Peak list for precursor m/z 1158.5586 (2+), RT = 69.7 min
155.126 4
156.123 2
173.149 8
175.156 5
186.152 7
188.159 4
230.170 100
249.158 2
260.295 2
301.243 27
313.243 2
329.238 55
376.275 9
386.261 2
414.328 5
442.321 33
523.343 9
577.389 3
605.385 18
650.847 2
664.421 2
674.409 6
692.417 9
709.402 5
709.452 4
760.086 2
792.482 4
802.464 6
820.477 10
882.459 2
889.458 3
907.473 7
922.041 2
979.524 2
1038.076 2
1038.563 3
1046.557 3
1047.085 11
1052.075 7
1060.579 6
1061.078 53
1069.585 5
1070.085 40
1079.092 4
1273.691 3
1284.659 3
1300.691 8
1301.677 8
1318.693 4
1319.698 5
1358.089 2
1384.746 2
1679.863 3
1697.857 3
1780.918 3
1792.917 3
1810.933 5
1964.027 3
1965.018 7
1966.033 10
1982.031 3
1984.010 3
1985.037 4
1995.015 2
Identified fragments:
- y1, 376.275
- y2, 523.343
- y4, 709.402
- b1, 329.238
- b2, 442.321
- b3, 605.385
- b4, 692.417
- b5, 820.477
- y6-H3PO4, 907.473
- b4-H2O, 674.409
- b5-H2O, 802.464
- a1, 301.243
- a2, 414.328
- a3, 577.389
- a4, 664.421
- a5, 792.482
- intact tag, 230.170
Interpretation: (tmt)-VIYSQPS(ph)ARS(ph)EGEFK(tmt)
Estimated probability: 90%
Other candidates: (tmt)-VIYS(ph)QPSARS(ph)EGEFK(tmt) [10%]
Modifications: a TMT 6/10/11-plex tag on the N-terminus, phosphorylation on S7, phosphorylation on S10 and a TMT 6/10/11-plex tag on K15
Molecular formula: C91[13C]8H158N22[15N]2O35P2
Monoisotopic mass: 2315.1006 Da
Error: +0.9 ppm
Intensity explained: 53%
Source protein: Junctional adhesion molecule A (F11R, Q9Y624)
Location: 278-292
Species: Homo sapiens
Measured neutral mass: 2315.103 Da
Residues whose order the peaks leave open: P6-E11, G12-E13

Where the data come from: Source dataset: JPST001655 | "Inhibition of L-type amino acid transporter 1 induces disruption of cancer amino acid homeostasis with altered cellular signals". The material is from Homo sapiens. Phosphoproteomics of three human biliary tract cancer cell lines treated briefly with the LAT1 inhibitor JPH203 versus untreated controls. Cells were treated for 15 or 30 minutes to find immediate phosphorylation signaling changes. Recorded for this sample: material: biliary tract cancer cells; strain: KKU-100; time: 15 min; extract: Fe(III)-IMAC phosphopeptide enrichment. Peptides were generated by digestion with trypsin. Which instrument? Q Exactive.